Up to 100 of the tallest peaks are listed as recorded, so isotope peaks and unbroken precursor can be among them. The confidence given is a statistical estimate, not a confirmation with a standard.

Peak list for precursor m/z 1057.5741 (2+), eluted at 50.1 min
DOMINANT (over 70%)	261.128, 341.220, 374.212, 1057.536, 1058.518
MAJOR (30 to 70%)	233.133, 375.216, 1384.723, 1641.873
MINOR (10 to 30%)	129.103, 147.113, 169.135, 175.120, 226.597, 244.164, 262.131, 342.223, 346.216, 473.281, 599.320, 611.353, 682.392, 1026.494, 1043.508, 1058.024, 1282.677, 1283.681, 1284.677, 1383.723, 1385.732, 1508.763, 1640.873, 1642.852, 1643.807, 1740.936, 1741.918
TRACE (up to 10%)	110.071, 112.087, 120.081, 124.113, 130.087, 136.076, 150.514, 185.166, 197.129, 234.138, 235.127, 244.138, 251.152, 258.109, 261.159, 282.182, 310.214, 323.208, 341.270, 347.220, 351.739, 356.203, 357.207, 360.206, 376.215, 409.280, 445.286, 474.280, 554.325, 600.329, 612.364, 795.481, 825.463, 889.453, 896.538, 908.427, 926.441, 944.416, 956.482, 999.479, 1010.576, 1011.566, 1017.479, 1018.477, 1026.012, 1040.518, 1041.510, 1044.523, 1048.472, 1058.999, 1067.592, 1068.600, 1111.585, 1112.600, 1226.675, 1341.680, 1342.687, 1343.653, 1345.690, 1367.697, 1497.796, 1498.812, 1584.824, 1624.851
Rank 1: M(+15.99)IIVGSITGNTN(+0.98)TLAGNVPPK (0.85); else M(+15.99)IIVGSITGN(+0.98)TNTLAGNVPPK (0.05)
Localization is not certain.
Molecular formula: C91H156N24O31S
Intensity explained: 55%
Ion assignments for the leading candidate:
ion	m/z
y1-18	129.103
y1-17	130.087
y1	147.113
b2-64	197.129
a2	233.133
a2 13C	234.138
y2	244.164
b2	261.128
b2 13C	262.131
b3-64	310.214
y3-18	323.208
y3	341.220
y3 13C	342.223
a3	346.216
a3 13C	347.220
b3-18	356.203
b3	374.212
b3 13C	375.216
b4-64	409.280
a4	445.286
b4	473.281
b4 13C	474.280
y5	554.325
b6-18	599.320
b6-18 13C	600.329
y6	611.353
y7	682.392
y8	795.481
y9	896.538
y10	1011.566
y11	1112.600
y13	1283.681
y13 13C	1284.677
y14-17	1367.697
y14	1384.723
y14 13C	1385.732
y15	1497.796
y15 13C	1498.812
y16	1584.824
y17	1641.873
y18	1740.936

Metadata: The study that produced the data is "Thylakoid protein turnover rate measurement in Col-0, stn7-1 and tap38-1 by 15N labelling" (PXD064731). In terms of species, the sample is from Arabidopsis thaliana. Recorded for this sample: strain: Col-0; genotype: wild type; treatment: 15N metabolic labelling. Protease for the digest: trypsin. Mass spectrometer Orbitrap Exploris 240, fragmentation HCD.